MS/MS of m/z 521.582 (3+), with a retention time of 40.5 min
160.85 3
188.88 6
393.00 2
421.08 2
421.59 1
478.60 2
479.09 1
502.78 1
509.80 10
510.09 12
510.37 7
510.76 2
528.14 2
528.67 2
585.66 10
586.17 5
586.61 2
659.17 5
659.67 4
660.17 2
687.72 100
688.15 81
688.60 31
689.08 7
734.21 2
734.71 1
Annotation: b2 (188.88), b4 (393.00), y8^2 (528.14), y9^2 (585.66), y10^2 (659.17), y11^2 (687.72)
Proposed peptide: GMGFDVDYDFLKR
Match probability: 0.99
Modifications: none
Chemical formula: C71H103N17O21S
Monoisotopic mass: 1561.7235 Da
Cleavages seen: 4 of 12
Source protein: Inter-alpha-trypsin inhibitor heavy chain H2 (ITIH2, P19823)
Residues: 452-464
Species: Homo sapiens
Cleavage: one end was not made by the enzyme

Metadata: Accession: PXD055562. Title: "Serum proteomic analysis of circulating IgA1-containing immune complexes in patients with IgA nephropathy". Taxon: Homo sapiens. Cleavage enzyme: trypsin. Fragmentation was carried out by CID, with LTQ Orbitrap Velos as the instrument. The fragment scans are low resolution (about ±0.5 m/z).